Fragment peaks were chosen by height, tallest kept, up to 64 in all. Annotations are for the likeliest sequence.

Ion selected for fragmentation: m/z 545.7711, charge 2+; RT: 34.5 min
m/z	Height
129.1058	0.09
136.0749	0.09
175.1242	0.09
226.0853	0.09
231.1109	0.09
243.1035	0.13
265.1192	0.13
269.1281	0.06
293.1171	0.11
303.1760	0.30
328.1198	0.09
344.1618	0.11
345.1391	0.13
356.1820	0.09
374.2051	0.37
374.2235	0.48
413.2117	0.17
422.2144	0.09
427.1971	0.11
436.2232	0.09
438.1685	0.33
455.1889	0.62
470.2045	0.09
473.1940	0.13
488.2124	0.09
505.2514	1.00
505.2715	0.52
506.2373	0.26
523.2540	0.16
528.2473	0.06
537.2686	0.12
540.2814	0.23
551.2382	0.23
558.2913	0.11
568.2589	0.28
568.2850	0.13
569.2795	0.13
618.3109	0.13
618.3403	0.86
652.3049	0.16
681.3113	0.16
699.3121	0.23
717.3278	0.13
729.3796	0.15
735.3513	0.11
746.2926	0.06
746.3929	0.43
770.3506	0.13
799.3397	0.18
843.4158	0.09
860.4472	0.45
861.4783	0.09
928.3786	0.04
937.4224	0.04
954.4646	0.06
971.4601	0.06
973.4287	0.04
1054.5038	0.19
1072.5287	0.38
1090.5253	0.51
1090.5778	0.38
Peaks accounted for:
m/z 303.1760: y2
m/z 505.2514: y4
m/z 618.3403: y5
m/z 746.3929: y6
m/z 860.4472: y7
m/z 345.1391: b3
m/z 473.1940: b4
m/z 717.3278: b6
m/z 729.3796: y6-NH3
m/z 843.4158: y7-NH3
m/z 422.2144: y7-NH3(2+)
m/z 328.1198: b3-NH3
m/z 455.1889: b4-H2O
m/z 699.3121: b6-H2O
m/z 770.3506: b7-H2O
m/z 1090.5253: precursor
Likeliest peptide: ETNQLMAQR - 0.99
Modified residues: none
Chemical formula: C43H75N15O16S
Calculated monoisotopic mass: 1089.5237 Da
Intensity explained: 43%
Bonds covered: 6 of 8
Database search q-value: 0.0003
From protein: Charged multivesicular body protein 3 (D915_007645, A0A4E0R553)
Protein's organism: Fasciola hepatica
Precursor neutral mass: 1089.528 Da
Residues whose order the peaks leave open: E1-T2, Q8-R9

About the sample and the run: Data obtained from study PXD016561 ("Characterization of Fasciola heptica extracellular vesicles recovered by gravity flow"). The sample analysed here came from Fasciola hepatica. Experimental condition: material: extracellular vesicles from excretory-secretory products; time: adult stage, 5 h culture; extract: gravity flow dialysis isolation. Digestion enzyme: trypsin.